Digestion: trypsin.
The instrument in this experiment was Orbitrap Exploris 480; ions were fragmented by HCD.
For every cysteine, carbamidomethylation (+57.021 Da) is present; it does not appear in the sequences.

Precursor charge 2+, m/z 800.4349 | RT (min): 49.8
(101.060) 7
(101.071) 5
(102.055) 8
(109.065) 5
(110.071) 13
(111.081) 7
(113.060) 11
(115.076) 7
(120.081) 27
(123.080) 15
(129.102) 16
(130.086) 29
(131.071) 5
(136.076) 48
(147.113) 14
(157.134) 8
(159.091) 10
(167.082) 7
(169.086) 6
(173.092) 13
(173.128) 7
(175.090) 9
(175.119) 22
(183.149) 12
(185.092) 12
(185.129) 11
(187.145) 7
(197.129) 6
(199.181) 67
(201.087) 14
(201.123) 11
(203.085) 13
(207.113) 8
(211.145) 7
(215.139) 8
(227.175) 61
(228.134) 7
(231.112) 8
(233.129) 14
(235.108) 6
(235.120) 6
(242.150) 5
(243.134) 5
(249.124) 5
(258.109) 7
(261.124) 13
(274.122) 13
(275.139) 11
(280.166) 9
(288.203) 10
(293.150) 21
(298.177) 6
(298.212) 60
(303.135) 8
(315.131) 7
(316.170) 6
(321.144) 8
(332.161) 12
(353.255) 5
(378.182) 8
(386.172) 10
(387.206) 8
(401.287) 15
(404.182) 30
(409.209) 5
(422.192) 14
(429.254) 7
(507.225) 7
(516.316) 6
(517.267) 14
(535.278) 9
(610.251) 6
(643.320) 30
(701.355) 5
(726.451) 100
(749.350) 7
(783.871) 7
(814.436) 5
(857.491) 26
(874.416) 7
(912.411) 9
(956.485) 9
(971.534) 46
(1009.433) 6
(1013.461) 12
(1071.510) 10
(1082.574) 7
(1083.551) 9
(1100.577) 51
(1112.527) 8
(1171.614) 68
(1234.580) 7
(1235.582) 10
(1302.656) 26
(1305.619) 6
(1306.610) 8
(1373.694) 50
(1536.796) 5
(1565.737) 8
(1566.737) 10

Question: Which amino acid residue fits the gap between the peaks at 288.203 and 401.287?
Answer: The match is leucine or isoleucine (L/I): gap 113.084, residue mass 113.084.

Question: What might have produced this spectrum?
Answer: LIAMAENMPIDILR
P(correct): 0.99

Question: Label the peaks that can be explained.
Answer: immonium E at 102.055, internal-IA-CO at 157.134, internal-AE-CO at 173.092, internal-AM-CO at 175.090, y1 at 175.119, internal-PI-CO at 183.149, internal-IA at 185.129, a2 at 199.181, internal-AE at 201.087, internal-AM at 203.085, internal-PI at 211.145, b2 at 227.175, internal-AMA at 274.122, y2 at 288.203, b3 at 298.212, internal-AEN at 315.131, internal-IAM at 316.170, internal-IAMA at 387.206, y3 at 401.287, b4 at 429.254, y4 at 516.316, y11-NH3^2 at 643.320, y6 at 726.451, y7 at 857.491, b8 at 874.416, y8 at 971.534, y9-H2O at 1082.574, y9-NH3 at 1083.551, y9 at 1100.577, y10 at 1171.614, y11 at 1302.656, y12 at 1373.694

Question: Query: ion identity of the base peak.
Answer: The signal at m/z 726.451 is annotated y6: the last 6 residues (PIDILR), charge 1+.

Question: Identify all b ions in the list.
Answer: b2, b3, b4 and b8.

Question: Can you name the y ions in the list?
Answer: y1, y2, y3, y4, y6, y7, y8, y9, y10, y11 and y12.

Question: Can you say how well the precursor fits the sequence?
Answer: Calculated m/z: 800.4335; error: +1.8 ppm.